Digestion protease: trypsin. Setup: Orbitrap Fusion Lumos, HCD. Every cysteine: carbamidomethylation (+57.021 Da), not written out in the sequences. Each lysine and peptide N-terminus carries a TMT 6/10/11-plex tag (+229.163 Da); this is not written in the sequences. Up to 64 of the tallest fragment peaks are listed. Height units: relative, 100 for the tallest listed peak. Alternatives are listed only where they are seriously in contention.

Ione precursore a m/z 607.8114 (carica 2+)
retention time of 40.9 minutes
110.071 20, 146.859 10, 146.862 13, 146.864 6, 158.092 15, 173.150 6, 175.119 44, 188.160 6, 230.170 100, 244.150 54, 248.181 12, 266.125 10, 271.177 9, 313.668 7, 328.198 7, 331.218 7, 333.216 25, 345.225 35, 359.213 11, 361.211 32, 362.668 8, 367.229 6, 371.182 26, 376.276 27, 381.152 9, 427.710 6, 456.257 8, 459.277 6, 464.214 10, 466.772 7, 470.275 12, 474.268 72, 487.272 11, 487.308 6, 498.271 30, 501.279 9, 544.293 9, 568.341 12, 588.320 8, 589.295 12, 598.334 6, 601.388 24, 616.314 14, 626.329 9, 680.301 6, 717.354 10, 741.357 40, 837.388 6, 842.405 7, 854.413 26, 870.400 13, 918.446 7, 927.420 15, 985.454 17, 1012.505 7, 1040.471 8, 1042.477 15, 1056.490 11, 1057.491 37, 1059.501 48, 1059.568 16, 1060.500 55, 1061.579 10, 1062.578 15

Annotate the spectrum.
y1 +R at 175.12 | y3 +GL at 345.23 | y4 +E at 474.27 | y5 +D at 589.30 | y6 +Q at 717.35 | y7 +H at 854.41 | y7++ at 427.71 | b1 +M at 361.21 | b2 +H at 498.27 | b3 +Q at 626.33 | b4 +D at 741.36 | b4++ at 371.18 | b5 +E at 870.40 | b6 +G at 927.42 | b6++ at 464.21 | y1-NH3 at 158.09 | y2-NH3 at 271.18 | y3-NH3 at 328.20 | y4-H2O at 456.26 | y7-NH3 at 837.39 | b4-NH3++ at 362.67 | a1 at 333.22 | a2 at 470.28 | a3 at 598.33 | a5 at 842.41 | internal-HQ at 266.13 | internal-HQD at 381.15 | imm(H) at 110.07 | intact tag at 230.17

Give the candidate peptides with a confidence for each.
1. MHQDEGLR (prob. 99%)

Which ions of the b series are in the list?
b1, b2, b3, b4, b5 and b6.

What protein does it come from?
Angiomotin (AMOT, Q4VCS5, Homo sapiens), residues 157 to 164 (other genes whose proteins hold it: 1).

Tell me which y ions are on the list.
y1, y3, y4, y5, y6 and y7.